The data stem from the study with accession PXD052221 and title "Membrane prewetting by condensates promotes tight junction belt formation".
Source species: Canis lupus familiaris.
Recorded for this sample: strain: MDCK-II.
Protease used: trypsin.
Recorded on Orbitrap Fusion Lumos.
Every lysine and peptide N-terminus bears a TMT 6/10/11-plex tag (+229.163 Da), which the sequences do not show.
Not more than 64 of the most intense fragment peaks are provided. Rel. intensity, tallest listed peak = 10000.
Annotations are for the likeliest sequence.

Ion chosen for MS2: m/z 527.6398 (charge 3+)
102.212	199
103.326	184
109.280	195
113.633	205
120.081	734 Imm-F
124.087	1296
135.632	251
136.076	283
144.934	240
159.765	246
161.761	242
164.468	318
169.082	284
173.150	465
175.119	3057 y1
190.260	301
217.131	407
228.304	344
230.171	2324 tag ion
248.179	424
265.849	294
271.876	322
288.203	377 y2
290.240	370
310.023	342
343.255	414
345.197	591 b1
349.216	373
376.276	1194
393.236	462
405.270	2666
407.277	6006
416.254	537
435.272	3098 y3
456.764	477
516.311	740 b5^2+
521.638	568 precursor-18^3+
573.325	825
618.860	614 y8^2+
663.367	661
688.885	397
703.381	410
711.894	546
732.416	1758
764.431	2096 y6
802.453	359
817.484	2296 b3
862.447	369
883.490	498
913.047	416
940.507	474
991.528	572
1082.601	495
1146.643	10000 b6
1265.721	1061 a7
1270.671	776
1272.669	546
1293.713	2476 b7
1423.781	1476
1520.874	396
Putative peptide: DKDTLDFIR (prob. 98%)
Modified residues: only the fixed ones; Chemical formula: C65[13C]8H119N15[15N]2O21; Calculated monoisotopic mass: 1579.8976 Da; Error: +0.0 ppm; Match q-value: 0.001; Residues whose order the peaks leave open: K2-D3, T4-L5